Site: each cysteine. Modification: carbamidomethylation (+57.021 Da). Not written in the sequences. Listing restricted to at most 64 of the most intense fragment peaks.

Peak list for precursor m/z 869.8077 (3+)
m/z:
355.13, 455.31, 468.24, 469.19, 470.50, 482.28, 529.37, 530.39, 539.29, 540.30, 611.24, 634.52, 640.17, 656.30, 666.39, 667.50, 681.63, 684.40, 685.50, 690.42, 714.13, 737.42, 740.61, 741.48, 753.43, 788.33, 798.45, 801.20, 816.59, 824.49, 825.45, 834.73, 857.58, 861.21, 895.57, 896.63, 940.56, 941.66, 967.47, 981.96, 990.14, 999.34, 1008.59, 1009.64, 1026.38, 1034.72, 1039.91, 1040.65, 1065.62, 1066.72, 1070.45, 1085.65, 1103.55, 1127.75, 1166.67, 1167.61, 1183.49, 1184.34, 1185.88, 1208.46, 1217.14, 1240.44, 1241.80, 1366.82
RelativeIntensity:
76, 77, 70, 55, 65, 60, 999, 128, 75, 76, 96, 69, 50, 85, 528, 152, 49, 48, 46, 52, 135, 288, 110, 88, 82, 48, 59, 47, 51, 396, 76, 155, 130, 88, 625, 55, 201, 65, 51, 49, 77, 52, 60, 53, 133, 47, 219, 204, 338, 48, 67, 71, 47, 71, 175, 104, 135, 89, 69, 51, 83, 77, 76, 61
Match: KLINAAESIVSDSLTGLASAHPGSIR (confidence 0.99)
Modifications: none | Molecular formula: C112H191N33O38 | Monoisotopic mass: 2606.4028 Da | Explained intensity: 67% | Bond coverage: 16 of 25 | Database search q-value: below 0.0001 | From protein: Dihydroxyacetone kinase (L860_00830, A0A9X5LW17) | Protein positions: 3-28 | Taxon: Cutibacterium granulosum | Observed mass: 2606.401 Da
Peaks accounted for:
- 529.37: y(5)
- 895.57: y(9)
- 666.39: y(6)
- 824.49: y(8)
- 1065.62: y(11)
- 737.42: y(7)
- 1039.91: b(21)++
- 940.56: b(9)
- 1166.67: y(12)
- 834.73: y(17)++
- 667.50: y(6) 13C
- 714.13: y(22)+++
- 1183.49: y(24)++
- 530.39: y(5) 13C
- 740.61: b(7)
- 1167.61: y(12) 13C
- 656.30: b(13)-H2O++ or b(13)-NH3++
- 1217.14: b(25)++
- 1240.44: y(25)++
- 1241.80: b(12)
- 540.30: b(5)
- 941.66: b(9) 13C
- 1366.82: y(14)
- 1008.59: y(10)
- 896.63: y(9) 13C
- 1066.72: y(11) 13C
- 1034.72: y(21)++

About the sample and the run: Source organism: Cutibacterium granulosum DSM 20700. Digestion protease: trypsin. Acquisition details: instrument Orbitrap Fusion Lumos, fragmentation CID. The fragment scans are low resolution (about ±0.5 m/z).